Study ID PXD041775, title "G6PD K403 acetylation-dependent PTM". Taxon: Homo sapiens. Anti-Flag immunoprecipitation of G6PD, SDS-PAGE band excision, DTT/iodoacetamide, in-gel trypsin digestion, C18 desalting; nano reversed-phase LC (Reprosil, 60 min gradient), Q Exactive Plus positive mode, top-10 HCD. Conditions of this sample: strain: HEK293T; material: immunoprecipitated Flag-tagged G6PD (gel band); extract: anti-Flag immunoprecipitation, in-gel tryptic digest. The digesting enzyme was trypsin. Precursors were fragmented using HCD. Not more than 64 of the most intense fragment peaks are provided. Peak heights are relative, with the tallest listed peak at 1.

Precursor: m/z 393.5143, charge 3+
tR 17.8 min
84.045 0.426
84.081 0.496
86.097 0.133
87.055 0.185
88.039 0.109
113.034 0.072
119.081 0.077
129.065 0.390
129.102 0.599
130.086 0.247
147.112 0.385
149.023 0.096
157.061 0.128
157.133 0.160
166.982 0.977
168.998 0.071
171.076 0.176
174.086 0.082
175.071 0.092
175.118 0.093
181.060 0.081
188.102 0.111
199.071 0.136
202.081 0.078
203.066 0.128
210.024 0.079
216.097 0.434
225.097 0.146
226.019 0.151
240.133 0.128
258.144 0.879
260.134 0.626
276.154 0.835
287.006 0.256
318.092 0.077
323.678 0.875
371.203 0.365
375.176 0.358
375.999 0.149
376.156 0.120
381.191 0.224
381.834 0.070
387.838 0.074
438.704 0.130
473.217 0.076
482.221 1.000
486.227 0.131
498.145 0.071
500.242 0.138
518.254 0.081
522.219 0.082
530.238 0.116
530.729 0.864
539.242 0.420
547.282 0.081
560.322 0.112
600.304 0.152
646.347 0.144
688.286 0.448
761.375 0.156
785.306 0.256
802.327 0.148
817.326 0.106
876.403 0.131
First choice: TNSDDVRDEK (very strong, 99%)
Calculated monoisotopic mass: 1177.5211 Da | Precursor error: -0.0 ppm | Matched intensity: 63% | Bond coverage: 8 of 9 | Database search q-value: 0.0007 | Organism: Homo sapiens | Measured neutral mass: 1177.521 Da | Specificity: one end was not made by the enzyme
What each peak is: 84.045 = imm E-H2O | 84.081 = imm K-NH3 | 87.055 = imm N | 88.039 = imm D | 129.102 = y1-H2O | 130.086 = y1-NH3 | 147.112 = y1 | 174.086 = internal NS-CO | 175.071 = internal SD-CO | 188.102 = a2 | 199.071 = b2-NH3 | 202.081 = internal NS | 203.066 = internal SD | 216.097 = b2 | 258.144 = y2-H2O | 276.154 = y2 | 318.092 = internal SDD | 323.678 = y5++ | 371.203 = internal DVR | 381.191 = y6++ | 387.838 = parent-NH3+++ | 438.704 = y7++ | 473.217 = y8-H2O++ | 482.221 = y8++ | 486.227 = internal DDVR | 500.242 = internal VRDE | 530.238 = y9-H2O++ | 530.729 = y9-NH3++ | 539.242 = y9++ | 547.282 = y4 | 646.347 = y5 | 761.375 = y6 | 876.403 = y7